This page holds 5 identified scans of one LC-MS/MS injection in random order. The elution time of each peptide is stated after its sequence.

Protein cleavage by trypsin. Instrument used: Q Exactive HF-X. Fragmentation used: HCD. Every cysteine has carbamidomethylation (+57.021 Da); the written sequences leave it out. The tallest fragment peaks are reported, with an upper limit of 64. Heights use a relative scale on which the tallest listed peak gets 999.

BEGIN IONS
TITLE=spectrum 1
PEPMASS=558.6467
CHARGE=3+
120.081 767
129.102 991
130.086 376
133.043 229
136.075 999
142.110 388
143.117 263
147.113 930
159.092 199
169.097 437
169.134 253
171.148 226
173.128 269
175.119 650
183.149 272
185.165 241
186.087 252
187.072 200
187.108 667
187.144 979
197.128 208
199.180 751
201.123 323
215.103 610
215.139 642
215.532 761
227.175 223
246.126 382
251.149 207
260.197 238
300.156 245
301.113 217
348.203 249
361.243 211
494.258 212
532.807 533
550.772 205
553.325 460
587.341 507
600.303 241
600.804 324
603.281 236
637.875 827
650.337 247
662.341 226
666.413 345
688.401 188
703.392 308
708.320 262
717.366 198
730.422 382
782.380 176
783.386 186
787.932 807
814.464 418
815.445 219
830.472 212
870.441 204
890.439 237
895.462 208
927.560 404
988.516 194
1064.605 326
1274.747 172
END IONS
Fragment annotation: 147.113 -> y1, 260.197 -> y2, 361.243 -> y3, 587.341 -> y5, 814.464 -> y7, 927.560 -> y8, 1064.605 -> y9, 532.807 -> y9 2+, 1274.747 -> y11, 637.875 -> y11 2+, 730.422 -> y13 2+, 787.932 -> y14 2+, 215.103 -> b2, 129.102 -> y1-H2O, 130.086 -> y1-NH3, 187.108 -> a2, 301.113 -> int. N[+0.9840]GQ, 348.203 -> int. PLH
Possible sequences:
1. VN[+0.9840]GQPLHLVQPETLK (prob. 0.99)
RT: 60.0 min

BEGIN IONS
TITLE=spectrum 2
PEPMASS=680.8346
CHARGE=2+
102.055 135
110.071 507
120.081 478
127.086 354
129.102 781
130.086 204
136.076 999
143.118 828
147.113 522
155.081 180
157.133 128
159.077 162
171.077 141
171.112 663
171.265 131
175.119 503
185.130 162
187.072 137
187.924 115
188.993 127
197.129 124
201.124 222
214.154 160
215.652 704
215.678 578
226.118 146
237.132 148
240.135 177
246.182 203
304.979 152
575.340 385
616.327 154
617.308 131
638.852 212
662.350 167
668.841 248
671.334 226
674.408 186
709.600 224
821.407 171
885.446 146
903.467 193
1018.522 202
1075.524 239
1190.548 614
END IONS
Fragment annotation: 147.113 -> y1, 246.182 -> y2, 575.340 -> y5, 674.408 -> y6, 903.467 -> y8, 1075.524 -> y10, 1190.548 -> y11, 171.112 -> b2, 129.102 -> y1-H2O, 130.086 -> y1-NH3, 143.118 -> a2, 102.055 -> imm. E
Possible sequences:
1. VADGDNDVSELVK (prob. 0.99)
RT: 49.0 min

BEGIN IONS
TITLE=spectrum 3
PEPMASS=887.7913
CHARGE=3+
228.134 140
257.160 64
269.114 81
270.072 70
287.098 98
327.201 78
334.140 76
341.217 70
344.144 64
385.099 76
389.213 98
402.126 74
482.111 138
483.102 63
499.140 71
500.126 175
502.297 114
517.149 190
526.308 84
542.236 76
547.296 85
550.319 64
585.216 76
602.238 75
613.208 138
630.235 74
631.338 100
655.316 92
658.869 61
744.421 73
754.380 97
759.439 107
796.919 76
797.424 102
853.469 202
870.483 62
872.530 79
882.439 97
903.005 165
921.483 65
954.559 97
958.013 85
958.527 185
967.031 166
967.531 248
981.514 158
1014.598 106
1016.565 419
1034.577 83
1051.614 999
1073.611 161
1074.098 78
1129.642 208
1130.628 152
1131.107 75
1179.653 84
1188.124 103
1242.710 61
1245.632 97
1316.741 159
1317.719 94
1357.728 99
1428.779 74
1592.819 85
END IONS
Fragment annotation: 389.213 -> y3, 502.297 -> y4, 631.338 -> y5, 744.421 -> y6, 954.559 -> y8, 1051.614 -> y9, 526.308 -> y9 2+, 853.469 -> y14 2+, 903.005 -> y15 2+, 967.031 -> y16 2+, 1016.565 -> y17 2+, 1130.628 -> y19 2+, 287.098 -> b3, 402.126 -> b4, 517.149 -> b5, 630.235 -> b6, 257.160 -> y2-H2O, 1034.577 -> y9-NH3, 1428.779 -> y12-NH3, 958.527 -> y16-NH3 2+, 270.072 -> b3-NH3, 385.099 -> b4-NH3, 499.140 -> b5-H2O, 500.126 -> b5-NH3, 613.208 -> b6-NH3, 602.238 -> a6, 228.134 -> int. VQ, 327.201 -> int. VQV, 341.217 -> int. IVQ, 344.144 -> int. DDI, 550.319 -> int. PPLLE, 967.531 -> y16 2+ M+1
Possible sequences:
1. NGDDDIVQVLFEHKPPLLELNQK (prob. 0.90)
RT: 93.8 min

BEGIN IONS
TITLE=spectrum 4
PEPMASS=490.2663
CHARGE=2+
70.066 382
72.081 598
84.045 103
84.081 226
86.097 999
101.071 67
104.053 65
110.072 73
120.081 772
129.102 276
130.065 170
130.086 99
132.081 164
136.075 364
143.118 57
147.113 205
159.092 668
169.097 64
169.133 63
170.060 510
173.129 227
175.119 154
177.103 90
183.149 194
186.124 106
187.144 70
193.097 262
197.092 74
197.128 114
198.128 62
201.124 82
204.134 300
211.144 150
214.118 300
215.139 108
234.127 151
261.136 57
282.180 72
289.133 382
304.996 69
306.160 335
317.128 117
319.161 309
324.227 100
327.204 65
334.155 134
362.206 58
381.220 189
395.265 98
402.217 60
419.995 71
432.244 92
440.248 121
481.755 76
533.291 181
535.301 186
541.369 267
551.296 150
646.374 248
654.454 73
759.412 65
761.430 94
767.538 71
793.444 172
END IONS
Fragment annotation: 147.113 -> y1, 204.134 -> y2, 319.161 -> y3, 432.244 -> y4, 533.291 -> y5, 646.374 -> y6, 793.444 -> y7, 334.155 -> b2, 129.102 -> y1-H2O, 130.086 -> y1-NH3, 186.124 -> y2-H2O, 306.160 -> a2, 481.755 -> precursor-NH3 2+, 362.206 -> int. FIT, 84.081 -> imm. K-NH3, 86.097 -> imm. L/I, 120.081 -> imm. F, 159.092 -> imm. W
Possible sequences:
1. WFITIN[+0.9840]GK (prob. 0.99)
RT: 73.9 min

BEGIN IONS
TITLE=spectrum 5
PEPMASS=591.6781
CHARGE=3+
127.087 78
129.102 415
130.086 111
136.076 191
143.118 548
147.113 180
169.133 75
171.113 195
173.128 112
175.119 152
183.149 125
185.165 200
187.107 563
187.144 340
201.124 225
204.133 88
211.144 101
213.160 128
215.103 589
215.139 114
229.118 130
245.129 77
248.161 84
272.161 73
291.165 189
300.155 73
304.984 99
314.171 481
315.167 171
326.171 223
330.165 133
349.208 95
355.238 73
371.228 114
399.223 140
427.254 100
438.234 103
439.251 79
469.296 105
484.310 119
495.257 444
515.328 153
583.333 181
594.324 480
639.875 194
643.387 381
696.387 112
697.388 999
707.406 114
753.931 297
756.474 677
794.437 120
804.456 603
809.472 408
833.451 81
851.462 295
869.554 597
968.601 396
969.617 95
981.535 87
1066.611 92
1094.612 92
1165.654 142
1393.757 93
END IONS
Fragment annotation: 147.113 -> y1, 204.133 -> y2, 291.165 -> y3, 438.234 -> y4, 495.257 -> y5, 594.324 -> y6, 707.406 -> y7, 794.437 -> y8, 851.462 -> y9, 371.228 -> b3, 484.310 -> b4, 809.472 -> b7, 1066.611 -> b10, 129.102 -> y1-H2O, 130.086 -> y1-NH3, 187.107 -> y2-NH3, 833.451 -> y9-H2O, 326.171 -> int. PLD, 399.223 -> int. LDIG, 439.251 -> int. LPLD
Possible sequences:
1. IKELPLDIGSIVGFSGK (prob. 0.99)
RT: 87.8 min